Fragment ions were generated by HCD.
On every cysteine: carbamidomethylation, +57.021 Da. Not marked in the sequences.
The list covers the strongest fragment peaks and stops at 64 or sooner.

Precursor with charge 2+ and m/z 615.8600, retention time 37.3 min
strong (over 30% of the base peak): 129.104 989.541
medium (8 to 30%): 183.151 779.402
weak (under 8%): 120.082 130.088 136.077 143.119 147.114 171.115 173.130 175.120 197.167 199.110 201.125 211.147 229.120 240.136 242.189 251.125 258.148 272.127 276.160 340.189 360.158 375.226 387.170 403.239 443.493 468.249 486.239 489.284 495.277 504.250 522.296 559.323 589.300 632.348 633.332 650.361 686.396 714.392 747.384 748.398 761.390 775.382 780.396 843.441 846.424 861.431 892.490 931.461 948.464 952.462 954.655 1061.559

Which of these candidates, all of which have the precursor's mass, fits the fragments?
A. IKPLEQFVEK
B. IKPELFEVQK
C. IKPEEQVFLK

A, IKPLEQFVEK. Matched b and y fragment ions: 11 for A, 7 for B and 6 for C.

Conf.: 0.90
Labelled peaks:
y1: 147.114
y2: 276.160
y3: 375.226
y4: 522.296
y5: 650.361
y6: 779.402
y7: 892.490
y8: 989.541
y8++: 495.277
y9++: 559.323
b2: 242.189
y1-H2O: 129.104
y1-NH3: 130.088
y2-H2O: 258.148
y5-H2O: 632.348
y5-NH3: 633.332
y6-H2O: 761.390
int(PLE): 340.189
int(PLEQ): 468.249
int(EQFV): 504.250
int(PLEQFV): 714.392
imm. F: 120.082